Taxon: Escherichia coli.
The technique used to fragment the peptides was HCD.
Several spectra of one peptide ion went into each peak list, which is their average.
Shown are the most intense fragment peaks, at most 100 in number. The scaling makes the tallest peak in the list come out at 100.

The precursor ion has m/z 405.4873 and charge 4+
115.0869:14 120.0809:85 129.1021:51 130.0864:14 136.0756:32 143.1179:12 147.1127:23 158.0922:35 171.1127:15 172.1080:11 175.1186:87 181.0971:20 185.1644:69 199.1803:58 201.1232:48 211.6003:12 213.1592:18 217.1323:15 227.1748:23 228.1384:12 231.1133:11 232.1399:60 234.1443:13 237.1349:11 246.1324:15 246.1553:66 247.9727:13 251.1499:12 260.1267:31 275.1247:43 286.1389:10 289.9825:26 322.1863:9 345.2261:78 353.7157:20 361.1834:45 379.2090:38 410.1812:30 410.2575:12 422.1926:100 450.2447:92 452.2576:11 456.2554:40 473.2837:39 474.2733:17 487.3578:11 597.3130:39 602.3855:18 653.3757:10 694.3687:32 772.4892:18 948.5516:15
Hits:
- KIVHIDIEPTQIGR - 99%
Elemental formula: C72H123N21O21
Bonds covered: 7 of 13
Species: Escherichia coli
Order taken from the database: K1-D6, P9-T10
Peak identities: 175.1186 [y1]; 345.2261 [y3]; 232.1399 [y2]; 456.2554 [y4-NH3]; 473.2837 [y4]; 158.0922 [y1-NH3]; 353.7157 [b6^2]; 948.5516 [b8]; 410.2575 [b7^2]; 653.3757 [y6-H2O]